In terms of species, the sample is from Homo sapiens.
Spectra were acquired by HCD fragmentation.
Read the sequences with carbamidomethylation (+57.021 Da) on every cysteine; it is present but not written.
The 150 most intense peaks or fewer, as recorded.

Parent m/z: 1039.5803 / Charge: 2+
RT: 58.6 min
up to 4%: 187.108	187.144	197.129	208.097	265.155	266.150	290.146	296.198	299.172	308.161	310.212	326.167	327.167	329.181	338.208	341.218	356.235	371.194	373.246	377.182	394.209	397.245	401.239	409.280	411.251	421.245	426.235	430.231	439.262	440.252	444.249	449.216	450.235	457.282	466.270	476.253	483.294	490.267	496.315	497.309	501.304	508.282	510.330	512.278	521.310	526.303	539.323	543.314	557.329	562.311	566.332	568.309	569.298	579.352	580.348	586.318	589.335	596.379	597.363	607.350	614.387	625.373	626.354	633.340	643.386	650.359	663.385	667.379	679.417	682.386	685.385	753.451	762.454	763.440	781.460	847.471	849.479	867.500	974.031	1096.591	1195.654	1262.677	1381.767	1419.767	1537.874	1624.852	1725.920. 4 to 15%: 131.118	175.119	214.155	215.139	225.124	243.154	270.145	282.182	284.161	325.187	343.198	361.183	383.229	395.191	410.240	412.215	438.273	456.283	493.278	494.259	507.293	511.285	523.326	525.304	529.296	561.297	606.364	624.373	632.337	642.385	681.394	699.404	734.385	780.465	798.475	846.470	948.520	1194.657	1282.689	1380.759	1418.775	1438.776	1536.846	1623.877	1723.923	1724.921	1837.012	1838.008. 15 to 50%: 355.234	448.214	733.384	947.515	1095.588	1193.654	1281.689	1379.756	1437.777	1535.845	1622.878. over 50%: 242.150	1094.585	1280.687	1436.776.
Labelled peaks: 175.12: y1 +R, 290.15: y2 +D, 361.18: y3 +A, 448.21: y4 +S, 561.30: y5 +L, 632.34: y6 +A, 733.38: y7 +T, 846.47: y8 +L, 947.52: y9 +T, 1094.59: y10 +F, 1193.65: y11 +V, 1280.69: y12 +S, 1379.76: y13 +V, 1436.78: y14 +G, 1535.85: y15 +V, 1622.88: y16 +S, 1723.92: y17 +T, 1837.01: y18 +L, 242.15: b2 +IQ, 355.23: b3 +L, 456.28: b4 +T, 543.31: b5 +S, 642.39: b6 +V, 699.40: b7 +G, 798.48: b8 +V, 1262.68: y12-H2O, 1418.78: y14-H2O, 974.03: y19-H2O++, 225.12: b2-NH3, 338.21: b3-NH3, 438.27: b4-H2O, 525.30: b5-H2O, 624.37: b6-H2O, 681.39: b7-H2O, 780.47: b8-H2O, 867.50: b9-H2O, 214.16: a2, 614.39: a6, 187.11: int(SV), 187.14: int(LT-CO), 197.13: int(LT-H2O), 215.14: int(LT), 325.19: int(QLT-H2O), 343.20: int(QLT), 401.24: int(LTSV), 430.23: int(QLTS), 243.15: b2 isotope, 356.24: b3 isotope, 449.22: y4 isotope, 457.28: b4 isotope, 526.30: b5-H2O isotope, 625.37: b6-H2O isotope, 633.34: y6 isotope, 643.39: b6 isotope, 734.39: y7 isotope, 847.47: y8 isotope, 948.52: y9 isotope, 1095.59: y10 isotope, 1096.59: y10 2nd isotope, 1194.66: y11 isotope, 1195.65: y11 2nd isotope, 1281.69: y12 isotope, 1282.69: y12 2nd isotope, 1380.76: y13 isotope, 1381.77: y13 2nd isotope, 1419.77: y14-H2O isotope, 1437.78: y14 isotope, 1438.78: y14 2nd isotope, 1536.85: y15 isotope, 1623.88: y16 isotope, 1724.92: y17 isotope, 1725.92: y17 2nd isotope, 1838.01: y18 isotope
Sequences that fit:
#1 IQLTSVGVSVFTLTALSADR (almost certain, 99%)
Precursor mass error: +2.0 ppm; Matched intensity: 80%; Observed mass: 2077.146 Da; Order not fixed by the main ion series: I1-Q2